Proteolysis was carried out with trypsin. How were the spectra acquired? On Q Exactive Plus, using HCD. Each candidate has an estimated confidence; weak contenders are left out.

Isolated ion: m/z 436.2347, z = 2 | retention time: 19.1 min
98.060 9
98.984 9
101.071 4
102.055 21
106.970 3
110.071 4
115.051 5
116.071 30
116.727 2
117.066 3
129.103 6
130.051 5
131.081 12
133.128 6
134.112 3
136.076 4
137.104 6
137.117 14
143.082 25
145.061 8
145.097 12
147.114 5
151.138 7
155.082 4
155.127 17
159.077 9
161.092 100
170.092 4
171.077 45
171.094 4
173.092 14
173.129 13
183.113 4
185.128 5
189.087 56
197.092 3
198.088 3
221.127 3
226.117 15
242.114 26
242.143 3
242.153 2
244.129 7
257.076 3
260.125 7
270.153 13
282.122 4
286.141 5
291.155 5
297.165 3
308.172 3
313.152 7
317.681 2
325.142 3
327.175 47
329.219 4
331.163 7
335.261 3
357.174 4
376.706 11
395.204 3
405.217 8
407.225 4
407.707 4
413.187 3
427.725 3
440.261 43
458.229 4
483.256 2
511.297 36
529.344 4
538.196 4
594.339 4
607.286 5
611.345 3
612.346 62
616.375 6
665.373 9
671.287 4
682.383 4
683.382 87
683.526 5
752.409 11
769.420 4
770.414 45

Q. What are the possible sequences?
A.
#1 TSATALGDK(+8.01): 99%

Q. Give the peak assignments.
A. 161.09 [a2] | 683.38 [y7] | 612.35 [y6] | 189.09 [b2] | 327.18 [y3] | 171.08 [b2-H2O] | 770.41 [y8] | 440.26 [y4] | 511.30 [y5] | 242.11 [b3-H2O] | 155.13 [y1] | 226.12 [ATA-H2O internal] | 137.12 [y1-H2O] | 173.09 [AT internal] | 270.15 [y2] | 131.08 [SA-CO internal] | 145.10 [AT-CO internal] | 752.41 [y8-H2O] | 376.71 [y8-H2O^2] | 665.37 [y7-H2O] | 159.08 [SA internal] | 331.16 [SATA internal] | 260.13 [b3] | 244.13 [ATA internal] | 185.13 [AL internal] | 286.14 [LGD internal] | 155.08 [AT-H2O internal] | 357.17 [ALGD internal] | 594.34 [y6-H2O] | 427.73 [prec-NH3^2]

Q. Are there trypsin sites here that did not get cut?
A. Zero missed sites.

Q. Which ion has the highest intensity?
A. What appears at m/z 161.092 is a2, namely the first 2 residues (TS), charge 1+, minus CO.

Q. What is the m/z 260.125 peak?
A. m/z 260.125 is due to b3, that is, the first 3 residues (TSA), charge 1+.

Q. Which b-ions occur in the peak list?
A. b2 and b3.